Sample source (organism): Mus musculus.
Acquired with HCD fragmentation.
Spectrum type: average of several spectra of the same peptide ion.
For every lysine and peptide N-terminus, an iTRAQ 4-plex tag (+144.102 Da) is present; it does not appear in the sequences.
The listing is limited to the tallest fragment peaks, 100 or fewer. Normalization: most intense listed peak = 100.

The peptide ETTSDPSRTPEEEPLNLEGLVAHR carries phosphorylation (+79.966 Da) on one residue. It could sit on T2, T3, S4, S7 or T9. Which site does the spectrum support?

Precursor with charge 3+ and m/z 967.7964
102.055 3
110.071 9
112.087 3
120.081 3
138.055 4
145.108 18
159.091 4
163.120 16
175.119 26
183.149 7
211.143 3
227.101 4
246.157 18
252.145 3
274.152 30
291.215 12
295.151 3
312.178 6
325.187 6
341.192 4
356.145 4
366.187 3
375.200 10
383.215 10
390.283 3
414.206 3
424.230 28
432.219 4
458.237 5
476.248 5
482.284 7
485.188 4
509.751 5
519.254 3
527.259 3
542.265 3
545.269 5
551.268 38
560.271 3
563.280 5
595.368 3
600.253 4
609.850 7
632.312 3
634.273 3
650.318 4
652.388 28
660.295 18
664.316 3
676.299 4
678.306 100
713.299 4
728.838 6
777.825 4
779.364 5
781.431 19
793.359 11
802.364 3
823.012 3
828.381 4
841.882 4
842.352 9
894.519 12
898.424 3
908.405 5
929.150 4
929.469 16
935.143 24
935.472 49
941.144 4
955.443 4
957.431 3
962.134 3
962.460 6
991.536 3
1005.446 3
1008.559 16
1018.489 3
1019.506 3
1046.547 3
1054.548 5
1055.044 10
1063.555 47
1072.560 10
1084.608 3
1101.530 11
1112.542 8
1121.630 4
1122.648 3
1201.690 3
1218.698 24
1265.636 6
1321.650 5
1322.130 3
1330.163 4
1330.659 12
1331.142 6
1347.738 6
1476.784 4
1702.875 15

The site of modification is T9; the peptide is ETTSDPSRT[+79.9663]PEEEPLNLEGLVAHR. It is T9, and not S7, that fits b8++ at 509.751 and b8 at 1018.489. Evidence: b4 at 563.280, b5 at 678.306 and y19++ at 1112.542. Fits T9. Does not fit S4. Evidence: b3 at 476.248, b5 at 678.306 and y19++ at 1112.542. Fits T9. Does not fit T3.

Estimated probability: 99%
Explained peaks: immonium E = 102.06; immonium H = 110.07; immonium R-NH3 = 112.09; cleaved tag = 145.11; y1 = 175.12; internal-PL-CO = 183.15; internal-PL = 211.14; internal-PE = 227.10; a1 = 246.16; b1 = 274.15; y2-NH3 = 295.15; y2 = 312.18; internal-PLN = 325.19; internal-PSR = 341.19; internal-PEE = 356.15; y3-NH3 = 366.19; b2 = 375.20; y3 = 383.22; b3-H2O = 458.24; b3 = 476.25; y4 = 482.28; internal-PEEE = 485.19; b8++ = 509.75; b4-H2O = 545.27; b9-H3PO4++ = 551.27; b4 = 563.28; y5 = 595.37; b9++ = 600.25; y11++ = 609.85; a5 = 650.32; y6 = 652.39; b5-H2O = 660.30; b11-H3PO4++ = 664.32; b5 = 678.31; b11++ = 713.30; b12-H3PO4++ = 728.84; b12++ = 777.83; y7 = 781.43; b13-H3PO4++ = 793.36; b14-H3PO4++ = 841.88; b13++ = 842.35; y8 = 894.52; b15-H3PO4++ = 898.42; p-H3PO4+++ = 935.14; p-H3PO4+++ isotope = 935.47; b16-H3PO4++ = 955.44; y9-NH3 = 991.54; y9 = 1008.56; b8 = 1018.49; b8 isotope = 1019.51; y19-H3PO4++ = 1063.56; b9-H3PO4 = 1101.53; y19++ = 1112.54; y11 = 1218.70; y23-H3PO4++ = 1265.64; y12 = 1347.74; y13 = 1476.78; y15 = 1702.88